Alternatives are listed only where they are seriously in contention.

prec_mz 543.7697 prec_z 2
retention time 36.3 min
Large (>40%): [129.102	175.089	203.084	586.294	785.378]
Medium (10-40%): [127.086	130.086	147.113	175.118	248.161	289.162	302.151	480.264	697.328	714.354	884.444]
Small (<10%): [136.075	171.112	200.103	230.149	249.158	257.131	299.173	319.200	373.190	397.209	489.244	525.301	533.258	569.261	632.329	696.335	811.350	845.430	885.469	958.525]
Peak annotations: internal VA = 171.112; a2 = 175.089; y1 = 175.118; internal AQ = 200.103; b2 = 203.084; y2 = 289.162; internal VAQ = 299.173; b3 = 302.151; b4 = 373.190; y4 = 489.244; y5-NH3 = 569.261; y5 = 586.294; y6-H2O = 696.335; y6-NH3 = 697.328; y6 = 714.354; y7 = 785.378; y8 = 884.444
Rank 1: AMVAQPAENR, 99%
Modifications: none
Molecular formula: C44H75N15O15S
Calculated monoisotopic mass: 1085.5288 Da
Neutral mass: 1085.525 Da
Residues the ladder does not order: A1-M2, A7-E8

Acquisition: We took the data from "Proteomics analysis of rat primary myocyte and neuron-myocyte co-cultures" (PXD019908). The sample under study is from Rattus norvegicus. Proteins were proteolysed with trypsin. Acquisition was done on Q Exactive.